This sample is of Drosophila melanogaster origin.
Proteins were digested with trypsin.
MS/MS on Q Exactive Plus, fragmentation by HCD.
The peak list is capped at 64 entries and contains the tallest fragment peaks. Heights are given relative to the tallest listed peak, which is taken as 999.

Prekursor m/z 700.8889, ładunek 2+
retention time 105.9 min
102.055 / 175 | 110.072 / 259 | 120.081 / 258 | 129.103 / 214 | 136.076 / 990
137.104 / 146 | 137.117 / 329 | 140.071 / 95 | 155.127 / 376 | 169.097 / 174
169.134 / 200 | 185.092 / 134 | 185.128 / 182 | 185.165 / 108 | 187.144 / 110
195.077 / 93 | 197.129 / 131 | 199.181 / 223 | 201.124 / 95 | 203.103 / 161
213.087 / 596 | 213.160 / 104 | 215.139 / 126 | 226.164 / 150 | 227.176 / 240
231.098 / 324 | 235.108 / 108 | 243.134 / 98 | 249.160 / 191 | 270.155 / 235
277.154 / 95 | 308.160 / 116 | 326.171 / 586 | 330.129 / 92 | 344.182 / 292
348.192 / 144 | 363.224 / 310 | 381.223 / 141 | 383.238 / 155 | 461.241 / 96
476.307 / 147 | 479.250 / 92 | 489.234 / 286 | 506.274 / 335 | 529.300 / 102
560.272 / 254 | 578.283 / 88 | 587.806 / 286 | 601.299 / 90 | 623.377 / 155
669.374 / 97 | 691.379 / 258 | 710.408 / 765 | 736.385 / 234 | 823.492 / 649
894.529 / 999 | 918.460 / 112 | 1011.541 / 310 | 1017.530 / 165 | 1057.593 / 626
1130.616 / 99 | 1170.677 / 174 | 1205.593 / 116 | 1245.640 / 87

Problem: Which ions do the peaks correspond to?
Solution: 155.127 is y1 | 226.164 is y2 | 363.224 is y3 | 476.307 is y4 | 623.377 is y5 | 710.408 is y6 | 823.492 is y7 | 894.529 is y8 | 1057.593 is y9 | 529.300 is y9^2 | 1170.677 is y10 | 231.098 is b2 | 344.182 is b3 | 578.283 is b5 | 137.117 is y1-H2O | 213.087 is b2-H2O | 326.171 is b3-H2O | 489.234 is b4-H2O | 560.272 is b5-H2O | 102.055 is a1 | 203.103 is a2 | 185.128 is internal-AI | 187.144 is internal-TL-CO | 197.129 is internal-TL-H2O | 201.124 is internal-IS | 215.139 is internal-TL | 235.108 is internal-YA | 249.160 is internal-LY-CO | 277.154 is internal-LY | 348.192 is internal-LYA | 110.072 is immonium H | 120.081 is immonium F | 136.076 is immonium Y

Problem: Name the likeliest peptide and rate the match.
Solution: ETLYAISFLHAK[Label:13C(6)15N(2)]
Confidence: 99%

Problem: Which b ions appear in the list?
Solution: b2, b3 and b5.